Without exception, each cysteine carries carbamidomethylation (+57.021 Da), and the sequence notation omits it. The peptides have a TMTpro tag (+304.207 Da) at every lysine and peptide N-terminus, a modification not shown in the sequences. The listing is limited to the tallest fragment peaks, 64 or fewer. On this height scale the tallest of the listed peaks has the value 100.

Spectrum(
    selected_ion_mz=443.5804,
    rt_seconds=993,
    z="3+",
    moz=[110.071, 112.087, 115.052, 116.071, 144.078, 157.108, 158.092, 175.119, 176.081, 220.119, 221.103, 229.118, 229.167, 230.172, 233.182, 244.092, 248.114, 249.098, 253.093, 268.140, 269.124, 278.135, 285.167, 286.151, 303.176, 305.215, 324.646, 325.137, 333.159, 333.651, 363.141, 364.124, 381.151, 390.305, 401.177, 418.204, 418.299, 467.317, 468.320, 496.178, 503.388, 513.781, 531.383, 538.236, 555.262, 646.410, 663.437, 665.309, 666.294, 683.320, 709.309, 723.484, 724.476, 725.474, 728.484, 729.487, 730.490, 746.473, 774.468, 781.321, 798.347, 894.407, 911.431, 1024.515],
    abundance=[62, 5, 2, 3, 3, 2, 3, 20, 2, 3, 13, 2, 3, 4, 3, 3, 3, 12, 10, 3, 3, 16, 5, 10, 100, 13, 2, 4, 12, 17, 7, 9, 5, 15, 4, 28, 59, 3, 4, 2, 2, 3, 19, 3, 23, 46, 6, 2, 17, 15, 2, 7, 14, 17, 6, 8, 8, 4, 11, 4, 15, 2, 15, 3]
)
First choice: LLDQHDQR - high
Calculated mass: 1327.7169 Da | Share of listed intensity explained: 79% | Bonds covered: 7 of 7 | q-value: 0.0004 | Protein: Transcription initiation factor IIE subunit beta (GTF2E2, P29084) | Location: 154-161 | Measured neutral mass: 1327.719 Da | Residues the ladder does not order: none
Assignments:
* 110.071 = Imm-H
* 112.087 = Imm-R-NH3
* 157.108 = y1-H2O
* 158.092 = y1-NH3
* 175.119 = y1
* 229.118 = LD internal
* 244.092 = DQ internal
* 253.093 = HD internal
* 278.135 = y4 2+
* 285.167 = y2-H2O
* 286.151 = y2-NH3
* 303.176 = y2
* 305.215 = cleaved tag
* 333.159 = y5-H2O 2+
* 333.651 = y5-NH3 2+
* 381.151 = DQH internal
* 390.305 = a1
* 401.177 = y3-NH3
* 418.204 = y3
* 418.299 = b1
* 496.178 = DQHD internal
* 503.388 = a2
* 513.781 = b6 2+
* 531.383 = b2
* 538.236 = y4-NH3
* 555.262 = y4
* 646.410 = b3
* 665.309 = y5-H2O
* 666.294 = y5-NH3
* 683.320 = y5
* 746.473 = a4
* 774.468 = b4
* 781.321 = y6-NH3
* 798.347 = y6
* 894.407 = y7-NH3
* 911.431 = y7

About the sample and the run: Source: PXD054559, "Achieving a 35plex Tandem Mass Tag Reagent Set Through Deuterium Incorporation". The origin of the sample is Homo sapiens. Conditions of this sample: material: cells. The sample was digested using trypsin. Ion dissociation was performed by HCD.